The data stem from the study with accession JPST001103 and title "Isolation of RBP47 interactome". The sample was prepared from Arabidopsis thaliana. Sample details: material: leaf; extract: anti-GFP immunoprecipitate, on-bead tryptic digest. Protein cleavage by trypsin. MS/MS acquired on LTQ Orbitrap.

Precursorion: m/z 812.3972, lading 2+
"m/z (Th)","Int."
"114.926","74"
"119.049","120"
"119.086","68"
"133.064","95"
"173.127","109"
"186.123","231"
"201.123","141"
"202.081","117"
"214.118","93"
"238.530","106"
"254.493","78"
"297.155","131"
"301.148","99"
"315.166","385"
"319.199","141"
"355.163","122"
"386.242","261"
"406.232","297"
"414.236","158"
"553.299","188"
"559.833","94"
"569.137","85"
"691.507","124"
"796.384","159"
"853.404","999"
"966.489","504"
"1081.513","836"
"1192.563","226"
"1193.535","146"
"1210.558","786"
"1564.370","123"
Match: LSNVEDLGNEFSTAK (confidence 0.99)
PTMs: none; Formula: C69H110N18O27; Backbone bonds with an ion: 10 of 14
What each peak is:
ion	m/z
y3	319.199
y4	406.232
y5	553.299
y7	796.384
y8	853.404
y9	966.489
y10	1081.513
y11	1210.558
b2	201.123
b3	315.166
b4	414.236
y11-NH3	1193.535
b3-H2O	297.155
a2	173.127
a4	386.242
int. NV-CO	186.123
int. SN	202.081
int. NV	214.118
int. SNV	301.148